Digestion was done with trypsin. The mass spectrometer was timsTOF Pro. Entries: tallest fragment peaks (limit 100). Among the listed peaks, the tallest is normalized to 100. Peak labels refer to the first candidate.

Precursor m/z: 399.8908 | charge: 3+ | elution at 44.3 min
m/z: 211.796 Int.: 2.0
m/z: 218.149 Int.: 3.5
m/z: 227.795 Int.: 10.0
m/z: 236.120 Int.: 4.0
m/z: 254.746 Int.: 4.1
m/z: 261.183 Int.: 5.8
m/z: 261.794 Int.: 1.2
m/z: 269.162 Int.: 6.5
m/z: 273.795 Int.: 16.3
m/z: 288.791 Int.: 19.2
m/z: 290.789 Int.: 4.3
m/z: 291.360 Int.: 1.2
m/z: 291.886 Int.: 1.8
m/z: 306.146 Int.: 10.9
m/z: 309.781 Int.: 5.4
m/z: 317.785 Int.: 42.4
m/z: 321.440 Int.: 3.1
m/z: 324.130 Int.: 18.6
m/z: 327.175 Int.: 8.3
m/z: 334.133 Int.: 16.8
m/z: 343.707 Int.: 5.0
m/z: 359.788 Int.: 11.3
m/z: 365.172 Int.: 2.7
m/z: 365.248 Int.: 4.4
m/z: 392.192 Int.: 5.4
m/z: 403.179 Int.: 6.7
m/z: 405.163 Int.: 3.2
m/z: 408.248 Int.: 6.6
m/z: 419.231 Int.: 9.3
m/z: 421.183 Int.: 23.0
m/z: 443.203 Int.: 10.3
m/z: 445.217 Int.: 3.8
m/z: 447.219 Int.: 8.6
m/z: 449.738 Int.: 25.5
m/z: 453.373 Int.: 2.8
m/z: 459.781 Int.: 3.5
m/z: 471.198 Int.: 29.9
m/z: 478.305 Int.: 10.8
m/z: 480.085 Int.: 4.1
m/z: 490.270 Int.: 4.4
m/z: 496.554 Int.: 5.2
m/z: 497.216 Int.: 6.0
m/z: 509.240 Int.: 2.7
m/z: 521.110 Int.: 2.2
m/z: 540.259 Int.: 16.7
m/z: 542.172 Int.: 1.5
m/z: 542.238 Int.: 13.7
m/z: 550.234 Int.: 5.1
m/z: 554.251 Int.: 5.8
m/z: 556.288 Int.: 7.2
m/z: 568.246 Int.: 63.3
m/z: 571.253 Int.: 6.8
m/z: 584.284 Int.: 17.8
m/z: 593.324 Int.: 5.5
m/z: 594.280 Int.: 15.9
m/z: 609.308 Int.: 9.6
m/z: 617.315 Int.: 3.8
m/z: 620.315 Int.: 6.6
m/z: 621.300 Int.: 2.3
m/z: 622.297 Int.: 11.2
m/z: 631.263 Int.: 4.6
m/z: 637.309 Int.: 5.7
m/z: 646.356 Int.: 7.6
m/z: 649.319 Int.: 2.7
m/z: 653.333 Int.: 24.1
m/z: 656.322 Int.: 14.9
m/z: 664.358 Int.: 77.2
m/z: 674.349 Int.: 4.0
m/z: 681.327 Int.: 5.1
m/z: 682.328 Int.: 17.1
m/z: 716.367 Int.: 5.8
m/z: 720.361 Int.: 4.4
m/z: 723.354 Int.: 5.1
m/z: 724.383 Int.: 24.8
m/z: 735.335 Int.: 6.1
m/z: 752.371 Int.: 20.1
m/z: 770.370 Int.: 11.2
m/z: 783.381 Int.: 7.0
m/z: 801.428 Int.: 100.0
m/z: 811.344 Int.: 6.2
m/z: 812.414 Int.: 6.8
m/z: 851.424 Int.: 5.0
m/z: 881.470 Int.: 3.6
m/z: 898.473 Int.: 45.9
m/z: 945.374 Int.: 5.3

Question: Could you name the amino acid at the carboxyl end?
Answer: K, lysine.

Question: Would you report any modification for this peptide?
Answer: None to report.

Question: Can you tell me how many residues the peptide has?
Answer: The peptide is 11 residues long.

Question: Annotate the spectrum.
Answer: y2+ +AK = 218.149, y4+ +FL = 478.305, y5+ +D = 593.324, y6+ +A = 664.358, y7+ +H = 801.428, y8+ +P = 898.473, y8++ = 449.738, b7+ = 720.361, y6-H2O+ = 646.356, y9-H2O++ = 490.270, int HAD = 324.130, int PHAD = 421.183, int ADFL = 447.219, int HADF = 471.198, int PHADF = 568.246, int PHADFL = 681.327

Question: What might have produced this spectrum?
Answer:
#1 VTVPHADFLAK - 99%

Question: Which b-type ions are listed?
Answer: b7.